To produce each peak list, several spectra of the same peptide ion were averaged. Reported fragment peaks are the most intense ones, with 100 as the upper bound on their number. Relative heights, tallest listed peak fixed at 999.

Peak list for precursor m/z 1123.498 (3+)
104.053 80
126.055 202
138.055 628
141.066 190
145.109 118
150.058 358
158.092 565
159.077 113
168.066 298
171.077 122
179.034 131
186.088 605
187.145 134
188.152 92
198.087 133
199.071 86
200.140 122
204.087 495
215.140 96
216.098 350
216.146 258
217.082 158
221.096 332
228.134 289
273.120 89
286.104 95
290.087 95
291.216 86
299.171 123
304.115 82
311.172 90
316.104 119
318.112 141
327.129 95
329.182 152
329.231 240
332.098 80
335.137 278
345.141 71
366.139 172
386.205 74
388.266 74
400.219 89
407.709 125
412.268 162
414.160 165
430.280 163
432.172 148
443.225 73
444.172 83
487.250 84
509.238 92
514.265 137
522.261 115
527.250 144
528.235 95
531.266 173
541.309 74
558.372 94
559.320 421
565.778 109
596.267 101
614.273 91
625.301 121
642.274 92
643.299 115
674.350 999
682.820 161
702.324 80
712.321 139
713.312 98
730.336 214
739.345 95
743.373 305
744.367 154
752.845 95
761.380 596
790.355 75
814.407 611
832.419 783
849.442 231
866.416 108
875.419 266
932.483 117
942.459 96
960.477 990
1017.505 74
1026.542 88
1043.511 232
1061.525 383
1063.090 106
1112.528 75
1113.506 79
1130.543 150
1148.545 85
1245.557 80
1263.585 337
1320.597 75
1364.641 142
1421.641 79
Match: [iTRAQ4plex]-ALTEDSAQTSDTGTNLGTNSTSLS[Phospho]ENTLNAM (35%) / [iTRAQ4plex]-ALTEDSAQTSDTGTNLGTNS[Phospho]TSLSENTLNAM (15%) / [iTRAQ4plex]-ALTEDSAQTSDTGTNLGTNSTS[Phospho]LSENTLNAM (15%) / [iTRAQ4plex]-ALTEDSAQTSDTGT[Phospho]NLGTNSTSLSENTLNAM (10%) / anything else (25%)
Explained peaks (top candidate):
b5: 674.35
b8: 960.48
b7: 832.42
b7-H2O: 814.41
int(NA): 186.09
b6: 761.38
int(NA-CO): 158.09
b4: 559.32
b9: 1061.53
y1: 150.06
int(TN): 216.10
b11: 1263.59
y2: 221.10
b6-H2O: 743.37
int(NL): 228.13
y3: 335.14
b1: 216.15
b2: 329.23
b9-H2O: 1043.51
int(SA-H2O): 141.07
y5-H2O: 531.27
b3: 430.28
b3-H2O: 412.27
int(DT): 217.08
b6-H2O 13C: 744.37
int(TNL): 329.18
b10-H2O: 1130.54
int(QTSD): 432.17
b12: 1364.64
y3-NH3: 318.11
int(LT-CO): 187.15
int(TN-H2O): 198.09
int(LNA): 299.17
int(NL-CO): 200.14
tag ion: 145.11
a8: 932.48
int(SA): 159.08
b8-H2O: 942.46
int(LT): 215.14
int(TSD-H2O): 286.10
int(ENT-H2O): 327.13
a1: 188.15
int(TNL-H2O): 311.17
int(GTN): 273.12
int(TLNA): 400.22
int(DT-H2O): 199.07
b10: 1148.55
int(TSD): 304.12
imm(M): 104.05
b13: 1421.64
b4-H2O: 541.31
int(GTNL): 386.21
int(NTLN): 443.23
int(ENT): 345.14

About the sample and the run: Source species: Mus musculus. Frag. method: HCD.